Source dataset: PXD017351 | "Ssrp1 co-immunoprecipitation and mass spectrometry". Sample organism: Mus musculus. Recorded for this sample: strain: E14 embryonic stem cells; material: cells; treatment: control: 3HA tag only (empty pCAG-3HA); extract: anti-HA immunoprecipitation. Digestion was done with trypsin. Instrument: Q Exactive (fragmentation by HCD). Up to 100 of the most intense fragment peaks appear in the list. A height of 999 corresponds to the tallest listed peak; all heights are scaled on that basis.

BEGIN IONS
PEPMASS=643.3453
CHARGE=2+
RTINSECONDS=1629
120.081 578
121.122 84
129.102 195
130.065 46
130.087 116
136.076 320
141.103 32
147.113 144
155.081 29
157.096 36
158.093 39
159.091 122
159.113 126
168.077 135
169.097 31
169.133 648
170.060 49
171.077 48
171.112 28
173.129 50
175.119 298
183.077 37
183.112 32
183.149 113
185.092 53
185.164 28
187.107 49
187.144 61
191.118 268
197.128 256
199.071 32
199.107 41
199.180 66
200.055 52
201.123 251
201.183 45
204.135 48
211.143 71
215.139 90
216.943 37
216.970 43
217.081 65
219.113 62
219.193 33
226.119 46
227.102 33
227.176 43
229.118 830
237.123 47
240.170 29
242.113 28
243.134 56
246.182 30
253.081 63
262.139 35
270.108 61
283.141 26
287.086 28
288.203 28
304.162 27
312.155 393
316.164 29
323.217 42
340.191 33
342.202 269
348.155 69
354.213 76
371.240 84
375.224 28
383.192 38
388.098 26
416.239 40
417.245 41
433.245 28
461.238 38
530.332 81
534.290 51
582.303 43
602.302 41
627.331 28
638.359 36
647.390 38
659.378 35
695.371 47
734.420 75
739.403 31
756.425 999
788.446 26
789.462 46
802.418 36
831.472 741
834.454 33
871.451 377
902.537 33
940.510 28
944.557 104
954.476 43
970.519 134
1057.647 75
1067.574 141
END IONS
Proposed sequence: AFPVDPELLER
Confidence: 0.99
Not ruled out: n/a
Monoisotopic mass: 1284.6714 Da
Bond coverage: 9 of 10
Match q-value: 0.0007
Protein match: Embryonal Fyn-associated substrate (Efs, Q64355)
Precursor neutral mass: 1284.676 Da
Peak labels: 756.425 y6 | 120.081 imm F | 312.155 internal PVD | 871.451 y7 | 175.119 y1 | 191.118 a2 | 1067.574 y9 | 970.519 y8 | 530.332 y4 | 219.113 b2 | 534.290 y9^2 | 417.245 y3 | 158.093 y1-NH3 | 659.378 y5 | 739.403 y6-NH3 | 316.164 b3 | 304.162 y2